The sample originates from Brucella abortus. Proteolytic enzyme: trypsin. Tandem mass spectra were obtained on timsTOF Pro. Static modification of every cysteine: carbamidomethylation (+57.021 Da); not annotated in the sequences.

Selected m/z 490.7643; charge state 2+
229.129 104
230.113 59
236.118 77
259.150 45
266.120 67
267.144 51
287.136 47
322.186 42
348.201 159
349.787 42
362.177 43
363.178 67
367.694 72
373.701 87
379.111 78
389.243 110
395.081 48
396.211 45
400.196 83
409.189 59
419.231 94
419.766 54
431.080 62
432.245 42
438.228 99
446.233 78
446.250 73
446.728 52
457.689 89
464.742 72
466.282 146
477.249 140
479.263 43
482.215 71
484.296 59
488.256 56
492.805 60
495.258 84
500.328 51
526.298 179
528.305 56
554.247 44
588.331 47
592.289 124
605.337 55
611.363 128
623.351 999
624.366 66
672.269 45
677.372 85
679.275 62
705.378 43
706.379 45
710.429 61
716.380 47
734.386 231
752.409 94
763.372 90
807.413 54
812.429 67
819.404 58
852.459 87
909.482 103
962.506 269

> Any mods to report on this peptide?
Nope.

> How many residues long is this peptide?
A total of 9 residues.

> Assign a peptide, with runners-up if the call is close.
AGTQPHLEK
Estimated probability: 0.99

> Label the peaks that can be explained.
b3 at 230.113, internal-GTQ at 287.136, internal-QPH at 363.178, y6-NH3(2+) at 367.694, y3 at 389.243, b8-NH3(2+) at 409.189, y8-H2O(2+) at 446.233, y8-NH3(2+) at 446.728, internal-PHLE at 477.249, y4 at 526.298, b6 at 592.289, y5-H2O at 605.337, y5 at 623.351, a7 at 677.372, b7 at 705.378, y6-NH3 at 734.386, y7 at 852.459, y8 at 909.482

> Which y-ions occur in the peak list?
y3, y4, y5, y7 and y8.

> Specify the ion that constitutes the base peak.
m/z: 623.351 | Ion: y5 | Description: the last 5 residues (PHLEK), charge 1+

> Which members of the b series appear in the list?
b3, b6 and b7.